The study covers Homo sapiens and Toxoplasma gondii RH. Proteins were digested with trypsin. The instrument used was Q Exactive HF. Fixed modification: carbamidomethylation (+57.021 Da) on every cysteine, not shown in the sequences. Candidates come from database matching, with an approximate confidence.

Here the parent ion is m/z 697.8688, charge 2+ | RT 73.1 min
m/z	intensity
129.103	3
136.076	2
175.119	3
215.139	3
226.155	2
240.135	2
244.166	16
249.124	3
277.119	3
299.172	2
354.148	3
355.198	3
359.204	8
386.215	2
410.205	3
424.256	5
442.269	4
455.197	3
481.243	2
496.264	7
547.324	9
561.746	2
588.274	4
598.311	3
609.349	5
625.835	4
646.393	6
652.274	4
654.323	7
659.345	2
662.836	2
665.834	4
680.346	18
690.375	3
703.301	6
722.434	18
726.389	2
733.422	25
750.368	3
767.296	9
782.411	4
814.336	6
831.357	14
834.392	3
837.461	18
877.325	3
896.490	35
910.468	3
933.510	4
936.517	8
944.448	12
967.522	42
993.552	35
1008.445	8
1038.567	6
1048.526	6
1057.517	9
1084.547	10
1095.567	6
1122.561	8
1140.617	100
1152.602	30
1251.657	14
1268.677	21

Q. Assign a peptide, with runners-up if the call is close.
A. ELGQAYSVGLTTR
Confidence: very strong, 99%

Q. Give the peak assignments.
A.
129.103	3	?
136.076	2	imm(Y)
175.119	3	y1+
215.139	3	a2+
226.155	2	?
240.135	2	?
244.166	16	?
249.124	3	?
277.119	3	?
299.172	2	internal-LGQ
354.148	3	?
355.198	3	?
359.204	8	y3-H2O+
386.215	2	?
410.205	3	b4-H2O+
424.256	5	?
442.269	4	?
455.197	3	?
481.243	2	b5-H2O+
496.264	7	?
547.324	9	y5+
561.746	2	?
588.274	4	?
598.311	3	?
609.349	5	?
625.835	4	?
646.393	6	y6+
652.274	4	?
654.323	7	?
659.345	2	?
662.836	2	?
665.834	4	?
680.346	18	?
690.375	3	?
703.301	6	?
722.434	18	?
726.389	2	?
733.422	25	y7+
750.368	3	?
767.296	9	?
782.411	4	?
814.336	6	?
831.357	14	?
834.392	3	?
837.461	18	?
877.325	3	?
896.490	35	y8+
910.468	3	?
933.510	4	?
936.517	8	?
944.448	12	?
967.522	42	y9+
993.552	35	?
1008.445	8	?
1038.567	6	?
1048.526	6	?
1057.517	9	?
1084.547	10	?
1095.567	6	y10+
1122.561	8	?
1140.617	100	?
1152.602	30	y11+
1251.657	14	?
1268.677	21	?

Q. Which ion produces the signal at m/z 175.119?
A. The peak at m/z 175.119 is the ion y1+, which here means the last residue (R), charge 1+.

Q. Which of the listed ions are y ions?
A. y1, y5, y6, y7, y8, y9, y10 and y11.

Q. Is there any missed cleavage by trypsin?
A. None were missed.

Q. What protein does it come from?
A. HECT-type E3 ubiquitin transferase (BN1205_050260, A0A0F7UT05, Toxoplasma gondii), residues 1392 to 1404; it is shared, with other genes numbering 1.